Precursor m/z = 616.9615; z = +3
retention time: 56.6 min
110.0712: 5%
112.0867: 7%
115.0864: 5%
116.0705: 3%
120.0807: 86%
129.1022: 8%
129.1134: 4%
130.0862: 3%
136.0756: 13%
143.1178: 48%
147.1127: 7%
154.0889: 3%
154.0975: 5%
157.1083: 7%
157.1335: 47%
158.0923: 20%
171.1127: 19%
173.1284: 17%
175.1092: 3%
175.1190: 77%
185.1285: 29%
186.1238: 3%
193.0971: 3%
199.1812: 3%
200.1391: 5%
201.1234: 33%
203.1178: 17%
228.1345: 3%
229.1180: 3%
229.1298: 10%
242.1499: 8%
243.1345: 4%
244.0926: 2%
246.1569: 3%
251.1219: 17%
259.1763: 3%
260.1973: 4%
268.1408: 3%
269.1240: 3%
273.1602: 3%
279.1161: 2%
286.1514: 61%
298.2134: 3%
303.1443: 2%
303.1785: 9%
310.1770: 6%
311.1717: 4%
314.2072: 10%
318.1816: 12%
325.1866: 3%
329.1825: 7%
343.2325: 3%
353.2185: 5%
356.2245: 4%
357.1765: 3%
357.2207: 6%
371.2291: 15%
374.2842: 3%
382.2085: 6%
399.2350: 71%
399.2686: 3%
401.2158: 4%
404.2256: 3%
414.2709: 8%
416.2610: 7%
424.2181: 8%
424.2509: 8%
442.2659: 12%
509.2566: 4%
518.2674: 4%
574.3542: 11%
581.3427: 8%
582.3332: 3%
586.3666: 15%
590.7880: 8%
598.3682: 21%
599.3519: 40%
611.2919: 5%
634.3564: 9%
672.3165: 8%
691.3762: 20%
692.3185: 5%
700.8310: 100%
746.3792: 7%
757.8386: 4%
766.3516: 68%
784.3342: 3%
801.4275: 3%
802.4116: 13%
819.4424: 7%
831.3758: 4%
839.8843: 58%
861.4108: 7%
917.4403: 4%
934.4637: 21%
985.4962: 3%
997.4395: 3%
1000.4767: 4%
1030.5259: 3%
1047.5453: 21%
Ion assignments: 112.0867 imm(R-17), 120.0807 imm(F), 129.1134 imm(R), 136.0756 imm(Y), 143.1178 a2, 157.1083 y1-18, 158.0923 y1-17, 171.1127 b2, 175.1190 y1, 201.1234 internal EV-28, 229.1180 internal EV, 251.1219 y4-17^2, 279.1161 internal FM, 286.1514 y2-17, 303.1785 y2, 318.1816 b3, 404.2256 y3, 509.2566 y8^2, 518.2674 y4, 590.7880 y9^2, 611.2919 precursor-17^3, 672.3165 y10^2, 692.3185 y11-17^2, 700.8310 y11^2, 746.3792 y6, 757.8386 y12-17^2, 766.3516 y12^2, 831.3758 y13-17^2, 839.8843 y13^2, 861.4108 y7, 1000.4767 y8-17
Hits:
1) GLFMGYYRDEVNTQR (firm)
Modified residues: none
Elemental formula: C81H121N23O25S
Mass error: +0.1 ppm
Intensity explained: 53%
Cleavages seen: 12 of 14
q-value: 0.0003
Measured neutral mass: 1847.863 Da
Looks chimeric with: AILDQGPLNYK/2 at m/z 616.34, with 147.1127 y1, 185.1285 b2, 298.2134 b3, 310.1770 y2, 424.2181 y3, 634.3564 y5, 691.3762 y6, 934.4637 y8, 1047.5453 y9

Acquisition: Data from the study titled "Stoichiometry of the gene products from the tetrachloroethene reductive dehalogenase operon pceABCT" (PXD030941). The sample was sourced from Dehalobacter restrictus. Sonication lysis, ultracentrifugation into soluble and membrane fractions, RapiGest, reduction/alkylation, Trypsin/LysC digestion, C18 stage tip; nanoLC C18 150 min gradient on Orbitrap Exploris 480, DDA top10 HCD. Proteins were digested with trypsin. Acquisition: HCD on Orbitrap Exploris 480.